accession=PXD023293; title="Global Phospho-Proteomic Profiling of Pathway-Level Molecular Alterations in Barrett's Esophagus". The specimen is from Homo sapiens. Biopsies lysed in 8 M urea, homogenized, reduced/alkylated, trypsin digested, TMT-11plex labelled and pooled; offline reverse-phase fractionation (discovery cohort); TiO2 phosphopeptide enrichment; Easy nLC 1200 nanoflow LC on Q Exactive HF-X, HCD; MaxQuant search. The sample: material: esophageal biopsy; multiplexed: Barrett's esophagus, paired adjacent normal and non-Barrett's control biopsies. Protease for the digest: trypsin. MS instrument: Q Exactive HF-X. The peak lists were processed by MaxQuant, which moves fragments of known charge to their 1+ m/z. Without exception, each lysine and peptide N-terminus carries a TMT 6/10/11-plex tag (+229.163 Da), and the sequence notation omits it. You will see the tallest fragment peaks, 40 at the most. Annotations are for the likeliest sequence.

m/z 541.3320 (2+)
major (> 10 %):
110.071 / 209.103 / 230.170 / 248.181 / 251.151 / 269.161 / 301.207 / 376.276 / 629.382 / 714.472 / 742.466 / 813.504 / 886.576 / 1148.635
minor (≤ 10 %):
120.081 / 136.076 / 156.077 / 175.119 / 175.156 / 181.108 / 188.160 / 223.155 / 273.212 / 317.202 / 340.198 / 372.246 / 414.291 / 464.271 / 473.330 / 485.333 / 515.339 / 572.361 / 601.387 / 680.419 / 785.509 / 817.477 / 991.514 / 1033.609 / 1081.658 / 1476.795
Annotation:
269.161,y2+
340.198,y3+
301.207,b1+
414.291,b2+
515.339,b3+
572.361,b4+
629.382,b5+
742.466,b6+
813.504,b7+
251.151,y2-H2O+
273.212,a1+
601.387,a5+
714.472,a6+
785.509,a7+
1081.658,precursor+
181.108,int AH-CO
209.103,int AH
110.071,imm(H)
230.170,tag ion
Candidate sequences:
* ALTGGIAHL [confident, 99%]
PTMs: only the fixed ones | Chemical formula: C46[13C]4H85N12[15N]O13 | Calculated monoisotopic mass: 1080.6494 Da | Bonds covered: 7 of 8 | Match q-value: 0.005 | Cleavage: one end was not made by the enzyme | Order not shown by the fragments: H8-L9